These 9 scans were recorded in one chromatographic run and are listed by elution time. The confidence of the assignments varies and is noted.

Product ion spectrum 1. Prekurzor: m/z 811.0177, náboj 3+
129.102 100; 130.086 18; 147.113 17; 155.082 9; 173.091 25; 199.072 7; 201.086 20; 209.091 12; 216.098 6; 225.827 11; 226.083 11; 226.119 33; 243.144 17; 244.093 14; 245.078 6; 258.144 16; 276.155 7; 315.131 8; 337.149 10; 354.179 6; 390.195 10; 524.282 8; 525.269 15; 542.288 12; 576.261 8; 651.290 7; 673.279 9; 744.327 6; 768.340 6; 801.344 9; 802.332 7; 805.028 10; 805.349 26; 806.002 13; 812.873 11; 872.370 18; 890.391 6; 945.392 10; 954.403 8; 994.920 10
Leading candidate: AENKVENETDEGDKAQD[Dehydrated]GENEK
Confidence: 80%
Explained peaks: 129.102 y1-H2O, 805.349 prec-NH3+++, 173.091 a2, 201.086 b2, 130.086 y1-NH3, 872.370 y8, 243.144 int(NK), 147.113 y1, 258.144 y2-H2O, 525.269 b5-NH3, 244.093 int(EN), 542.288 b5, 226.083 int(QD[Dehydrated]), 994.920 y18++, 337.149 y6++, 945.392 y17++, 390.195 y3, 805.028 prec-H2O+++, 801.344 y7, 673.279 y6, 315.131 b3, 576.261 y5, 524.282 b5-H2O, 276.155 y2, 651.290 y12++, 744.327 y20+++, 216.098 int(EN-CO), 245.078 int(DE), 768.340 b7-NH3

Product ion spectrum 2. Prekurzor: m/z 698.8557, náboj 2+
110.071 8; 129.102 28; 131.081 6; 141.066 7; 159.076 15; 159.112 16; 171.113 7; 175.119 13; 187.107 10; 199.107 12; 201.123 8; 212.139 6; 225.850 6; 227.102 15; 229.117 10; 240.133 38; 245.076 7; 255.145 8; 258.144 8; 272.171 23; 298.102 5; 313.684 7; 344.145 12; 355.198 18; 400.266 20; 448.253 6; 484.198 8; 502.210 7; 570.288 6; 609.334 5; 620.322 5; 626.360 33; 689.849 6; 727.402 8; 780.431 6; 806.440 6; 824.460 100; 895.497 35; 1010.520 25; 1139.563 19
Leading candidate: ASVEDAPTPEKPR
Confidence: 99%
Modifications: none | Protein match: SWI/SNF complex subunit SMARCC2 (SMARCC2, Q8TAQ2) | Location: 223-235 | Protein's organism: Homo sapiens
Explained peaks: 824.460 y7, 240.133 b3-H2O, 895.497 y8, 626.360 y5, 1010.520 y9, 272.171 y2, 400.266 y3, 1139.563 y10, 355.198 y6-H2O++, 159.112 int(SV-CO), 227.102 int(PE), 159.076 b2, 175.119 y1, 344.145 int(VED), 199.107 int(PT), 229.117 int(VE), 187.107 int(SV), 255.145 y2-NH3, 727.402 y6, 484.198 b5-H2O, 201.123 int(VE-CO), 258.144 b3, 502.210 b5, 245.076 int(ED), 141.066 b2-H2O, 171.113 int(PT-CO), 448.253 y8++, 689.849 prec-H2O++, 570.288 y10++, 131.081 a2, 609.334 y5-NH3

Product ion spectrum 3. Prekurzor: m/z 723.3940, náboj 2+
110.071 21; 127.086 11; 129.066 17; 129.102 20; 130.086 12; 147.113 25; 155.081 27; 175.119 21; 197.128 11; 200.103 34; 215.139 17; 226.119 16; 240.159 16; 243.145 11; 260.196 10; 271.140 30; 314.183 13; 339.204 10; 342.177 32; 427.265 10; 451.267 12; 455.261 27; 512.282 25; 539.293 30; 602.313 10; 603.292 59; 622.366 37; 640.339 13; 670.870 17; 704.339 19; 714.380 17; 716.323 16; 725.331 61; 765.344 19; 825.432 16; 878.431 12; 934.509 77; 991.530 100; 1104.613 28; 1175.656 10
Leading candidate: GAAAALGPGGTPGPPVR
Confidence: 99%
Modifications: none | Protein match: SWI/SNF-related matrix-associated actin-dependent regulator of chromatin subfamily D member 1 (SMARCD1, Q96GM5) | Location: 23-39 | Protein's organism: Homo sapiens
Explained peaks: 991.530 y11, 934.509 y10, 622.366 y6, 200.103 b3, 342.177 b5, 271.140 b4, 1104.613 y12, 155.081 int(GP), 455.261 b6, 512.282 b7, 175.119 y1, 129.066 b2, 314.183 a5, 451.267 y4-NH3, 197.128 int(PV), 243.145 a4, 127.086 int(GP-CO), 427.265 a6, 1175.656 y13, 339.204 int(ALGP)

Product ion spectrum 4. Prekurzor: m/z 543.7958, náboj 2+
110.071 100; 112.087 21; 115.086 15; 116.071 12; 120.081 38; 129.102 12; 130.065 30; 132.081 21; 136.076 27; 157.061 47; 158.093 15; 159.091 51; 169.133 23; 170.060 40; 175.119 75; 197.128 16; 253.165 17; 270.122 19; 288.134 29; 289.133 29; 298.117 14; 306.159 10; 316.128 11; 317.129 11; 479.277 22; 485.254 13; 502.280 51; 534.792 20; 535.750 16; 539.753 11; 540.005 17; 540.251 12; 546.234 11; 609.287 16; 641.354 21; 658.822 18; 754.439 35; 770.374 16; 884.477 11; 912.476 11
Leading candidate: EWLRPVMR
Confidence: 99%
Modifications: none | Protein match: SWI/SNF complex subunit SMARCC1 (SMARCC1, Q92922) | Location: 217-224 | Protein's organism: Homo sapiens
Explained peaks: 175.119 y1, 502.280 y4, 159.091 immonium W, 754.439 y6-NH3, 289.133 y2-NH3, 288.134 a2, 169.133 int(PV-CO), 479.277 y7++, 641.354 y5-NH3, 112.087 immonium R-NH3, 534.792 prec-H2O++, 197.128 int(PV), 158.093 y1-NH3, 298.117 b2-H2O, 485.254 y4-NH3, 316.128 b2, 912.476 b7, 884.477 a7, 306.159 y2

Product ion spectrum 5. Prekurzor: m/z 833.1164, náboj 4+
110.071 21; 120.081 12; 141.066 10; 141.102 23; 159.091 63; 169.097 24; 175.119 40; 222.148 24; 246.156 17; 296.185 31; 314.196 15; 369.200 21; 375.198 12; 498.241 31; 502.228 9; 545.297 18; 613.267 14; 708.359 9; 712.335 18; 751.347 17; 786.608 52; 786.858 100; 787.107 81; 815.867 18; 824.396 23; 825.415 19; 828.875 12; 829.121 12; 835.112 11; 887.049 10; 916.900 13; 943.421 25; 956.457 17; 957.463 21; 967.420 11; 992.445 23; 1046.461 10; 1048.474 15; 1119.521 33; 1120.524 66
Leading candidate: ADPAFGLESSGIAGTTSDEPERIEESGNDEAR plus a sodium ion in place of a proton (+21.982 Da), site not determined
Confidence: 40%
Explained peaks: 786.858 y30++++ isotope, 787.107 y30++++ 2nd isotope, 786.608 y30++++, 175.119 y1, 943.421 y27+++, 992.445 y28+++, 815.867 y14++, 751.347 y13++, 246.156 y2, 1048.474 y30+++, 916.900 y16++, 120.081 immonium F, 829.121 prec-NH3++++ isotope, 828.875 prec-NH3++++, 375.198 y3, 967.420 y17++, 1046.461 y19++, 502.228 b5

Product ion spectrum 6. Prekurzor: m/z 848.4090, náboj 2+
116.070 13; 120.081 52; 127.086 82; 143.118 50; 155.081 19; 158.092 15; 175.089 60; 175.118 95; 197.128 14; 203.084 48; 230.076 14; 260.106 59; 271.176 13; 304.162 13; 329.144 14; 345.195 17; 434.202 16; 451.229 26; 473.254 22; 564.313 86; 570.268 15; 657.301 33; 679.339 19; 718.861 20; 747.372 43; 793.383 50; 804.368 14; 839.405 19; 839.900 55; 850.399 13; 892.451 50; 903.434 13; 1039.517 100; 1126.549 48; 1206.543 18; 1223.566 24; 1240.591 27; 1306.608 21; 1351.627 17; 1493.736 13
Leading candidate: AGVPMEVM[Oxidation]GLMLGEFV
Confidence: 25%
Next best: AGVPMEVMGLM[Oxidation]LGEFV [15%]; AGVPM[Oxidation]EVMGLMLGEFV [5%]
Explained peaks, assuming the first: 564.313 y5, 839.900 prec-NH3++, 120.081 immonium F, 1240.591 y11, 839.405 prec-H2O++

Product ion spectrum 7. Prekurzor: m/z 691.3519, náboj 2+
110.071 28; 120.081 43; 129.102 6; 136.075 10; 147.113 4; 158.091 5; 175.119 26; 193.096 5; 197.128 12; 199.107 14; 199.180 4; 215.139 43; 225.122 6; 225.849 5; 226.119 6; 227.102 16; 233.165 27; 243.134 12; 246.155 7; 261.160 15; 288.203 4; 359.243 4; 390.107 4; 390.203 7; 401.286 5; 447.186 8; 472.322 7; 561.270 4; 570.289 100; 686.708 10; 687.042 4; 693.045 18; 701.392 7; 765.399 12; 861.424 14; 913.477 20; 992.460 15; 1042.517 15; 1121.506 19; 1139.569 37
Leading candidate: ELPEYYE[Carbamidomethyl]LIR
Confidence: 70%
Explained peaks: 570.289 y8++, 215.139 a2, 1139.569 y8, 175.119 y1, 913.477 y6, 227.102 int(PE), 1042.517 y7, 199.107 int(PE-CO), 243.134 b2, 136.075 immonium Y, 225.122 b2-H2O, 401.286 y3, 158.091 y1-NH3, 288.203 y2

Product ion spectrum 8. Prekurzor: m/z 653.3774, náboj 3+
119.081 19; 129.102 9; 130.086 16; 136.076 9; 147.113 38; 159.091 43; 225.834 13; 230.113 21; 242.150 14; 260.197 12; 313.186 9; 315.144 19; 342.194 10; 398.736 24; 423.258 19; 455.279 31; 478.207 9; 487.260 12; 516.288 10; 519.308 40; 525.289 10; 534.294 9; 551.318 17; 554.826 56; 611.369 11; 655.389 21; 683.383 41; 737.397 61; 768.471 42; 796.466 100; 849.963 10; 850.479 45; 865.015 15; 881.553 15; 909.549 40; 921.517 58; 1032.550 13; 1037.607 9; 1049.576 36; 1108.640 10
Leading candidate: TQTRPVIIQALWQYIK
Confidence: 99%
Modifications: none | Protein match: SWI/SNF-related matrix-associated actin-dependent regulator of chromatin subfamily D member 1 (SMARCD1, Q96GM5) | Location: 309-324 | Protein's organism: Homo sapiens
Explained peaks: 796.466 b7, 737.397 y5, 921.517 y7, 554.826 b10++, 850.479 y6, 159.091 immonium W, 768.471 a7, 683.383 b6, 519.308 b9++, 909.549 b8, 147.113 y1, 1049.576 y8, 455.279 b8++, 398.736 b7++, 230.113 b2, 655.389 a6, 315.144 int(WQ), 423.258 y3, 551.318 y4, 130.086 y1-NH3, 881.553 a8, 865.015 y14++, 242.150 int(IQ), 1032.550 y8-NH3, 487.260 b4, 260.197 y2, 611.369 b11++, 342.194 b6++, 525.289 y8++, 849.963 b14++, 1108.640 b10, 534.294 y4-NH3, 478.207 int(WQY), 313.186 int(IQA), 129.102 y1-H2O, 136.076 immonium Y, 1037.607 b9

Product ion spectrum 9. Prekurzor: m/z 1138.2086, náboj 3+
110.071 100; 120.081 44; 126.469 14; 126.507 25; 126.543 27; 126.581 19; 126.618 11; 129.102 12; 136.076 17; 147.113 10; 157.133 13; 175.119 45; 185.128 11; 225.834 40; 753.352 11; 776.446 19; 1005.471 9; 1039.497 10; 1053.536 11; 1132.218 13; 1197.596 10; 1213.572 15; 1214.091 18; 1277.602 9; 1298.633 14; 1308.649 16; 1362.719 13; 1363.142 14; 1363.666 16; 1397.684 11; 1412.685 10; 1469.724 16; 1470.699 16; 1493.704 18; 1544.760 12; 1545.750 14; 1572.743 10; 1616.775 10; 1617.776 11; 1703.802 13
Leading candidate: none found

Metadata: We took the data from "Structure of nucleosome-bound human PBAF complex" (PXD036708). Source species: Homo sapiens. Structural study of the recombinant 13-subunit human PBAF chromatin remodeling complex bound to an in vitro acetylated nucleosome in the ADP-BeF3 state. Cross-linking mass spectrometry of the PBAF-nucleosome complex supported cryo-EM model building; the three runs are repeat injections of one cross-linked sample. The sample: strain: Expi293F; material: purified recombinant PBAF complex bound to acetylated nucleosome; treatment: DSS cross-linking with ADP-BeF3. Cleavage enzyme: trypsin. MS instrument: Q Exactive | fragmentation: HCD.